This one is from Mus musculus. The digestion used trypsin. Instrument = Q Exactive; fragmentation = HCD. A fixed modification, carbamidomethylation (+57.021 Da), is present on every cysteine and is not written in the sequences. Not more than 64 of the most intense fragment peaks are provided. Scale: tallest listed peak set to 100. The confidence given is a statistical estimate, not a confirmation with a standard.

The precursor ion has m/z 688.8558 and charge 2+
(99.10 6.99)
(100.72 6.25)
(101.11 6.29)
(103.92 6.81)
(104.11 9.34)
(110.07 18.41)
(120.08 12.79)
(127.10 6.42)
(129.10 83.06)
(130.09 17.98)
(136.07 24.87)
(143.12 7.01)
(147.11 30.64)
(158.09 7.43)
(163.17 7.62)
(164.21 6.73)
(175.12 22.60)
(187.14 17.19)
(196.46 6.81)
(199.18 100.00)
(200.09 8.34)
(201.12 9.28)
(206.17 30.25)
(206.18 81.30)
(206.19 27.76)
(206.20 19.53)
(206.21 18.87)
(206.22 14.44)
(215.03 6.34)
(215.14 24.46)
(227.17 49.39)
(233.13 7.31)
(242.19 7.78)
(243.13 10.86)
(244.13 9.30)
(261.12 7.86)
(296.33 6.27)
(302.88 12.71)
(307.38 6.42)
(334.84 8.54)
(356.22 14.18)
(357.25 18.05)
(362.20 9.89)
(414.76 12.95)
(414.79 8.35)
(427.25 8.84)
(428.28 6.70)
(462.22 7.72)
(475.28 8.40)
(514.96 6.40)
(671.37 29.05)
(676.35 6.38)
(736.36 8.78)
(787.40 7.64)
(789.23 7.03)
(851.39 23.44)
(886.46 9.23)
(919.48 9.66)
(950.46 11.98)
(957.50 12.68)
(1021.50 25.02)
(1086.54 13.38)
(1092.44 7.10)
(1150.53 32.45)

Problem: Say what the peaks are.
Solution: {"Imm-K": 101.11, "y1-H2O": 129.10, "y1-NH3": 130.09, "y1": 147.11, "a2": 199.18, "b2": 227.17, "y2-NH3": 244.13, "b3": 356.22, "y3": 362.20, "b4": 427.25, "y4": 475.28, "y6": 736.36, "y7-CH4SO": 787.40, "y7": 851.39, "y8-CH4SO": 886.46, "y8": 950.46, "y9-CH4SO": 957.50, "y9": 1021.50, "y10-CH4SO": 1086.54, "y10": 1150.53}

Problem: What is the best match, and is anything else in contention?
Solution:
#1 LIEAVDNM(ox)LTNK - high, 99%

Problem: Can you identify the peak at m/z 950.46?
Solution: The peak at m/z 950.46 comes from y8, that is, the last 8 residues (VDNMLTNK), charge 1+.

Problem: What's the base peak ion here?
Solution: It is a2 at m/z 199.18: the first 2 residues (LI), charge 1+, minus CO.